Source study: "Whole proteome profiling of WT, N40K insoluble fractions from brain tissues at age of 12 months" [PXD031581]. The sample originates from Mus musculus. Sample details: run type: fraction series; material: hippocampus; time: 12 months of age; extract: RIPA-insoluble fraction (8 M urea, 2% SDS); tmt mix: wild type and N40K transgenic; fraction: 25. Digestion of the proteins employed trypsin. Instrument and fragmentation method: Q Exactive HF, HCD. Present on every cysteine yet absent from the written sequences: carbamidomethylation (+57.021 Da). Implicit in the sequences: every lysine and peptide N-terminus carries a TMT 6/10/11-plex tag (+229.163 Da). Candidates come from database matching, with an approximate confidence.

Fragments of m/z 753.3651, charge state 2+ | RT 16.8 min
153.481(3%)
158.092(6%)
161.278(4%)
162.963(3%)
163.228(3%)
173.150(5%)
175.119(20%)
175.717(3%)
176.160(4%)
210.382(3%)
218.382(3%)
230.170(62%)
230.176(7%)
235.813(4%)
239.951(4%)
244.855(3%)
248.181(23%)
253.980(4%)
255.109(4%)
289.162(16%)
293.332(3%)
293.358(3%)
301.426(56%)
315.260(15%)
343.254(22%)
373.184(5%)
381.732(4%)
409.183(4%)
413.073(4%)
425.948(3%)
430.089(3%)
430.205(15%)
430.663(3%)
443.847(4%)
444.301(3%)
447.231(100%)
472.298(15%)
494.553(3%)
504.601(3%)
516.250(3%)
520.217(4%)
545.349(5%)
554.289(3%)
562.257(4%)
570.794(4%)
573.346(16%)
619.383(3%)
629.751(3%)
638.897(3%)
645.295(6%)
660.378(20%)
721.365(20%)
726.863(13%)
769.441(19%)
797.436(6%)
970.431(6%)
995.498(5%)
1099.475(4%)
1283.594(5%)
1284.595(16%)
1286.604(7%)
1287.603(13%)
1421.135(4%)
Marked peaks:
y1-NH3: 158.09
y1: 175.12
whole tag: 230.17
y2: 289.16
a1: 315.26
b1: 343.25
y3-NH3: 373.18
y4-NH3: 430.21
a2: 444.30
y4: 447.23
b2: 472.30
a3: 545.35
y5: 562.26
b3: 573.35
y6-CH4SO: 645.30
b4: 660.38
p-CH4SO 2+: 721.37
a5: 769.44
b5: 797.44
y9-CH4SO: 970.43
b7-CH4SO: 995.50
y10-CH4SO: 1099.48
Peptide: IETSHM[+15.9949]DGTNR (prob. 99%)
Modifications: oxidation on M6; Formula: C57[13C]4H101N18[15N]O23S; Theoretical neutral mass: 1504.7143 Da; Explained intensity: 60%; Backbone bonds with an ion: 9 of 10; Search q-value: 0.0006; Protein: Nidogen-1 (Nid1, P10493); Taxon: Mus musculus; Observed mass: 1504.716 Da; Residues whose order the peaks leave open: G8-T9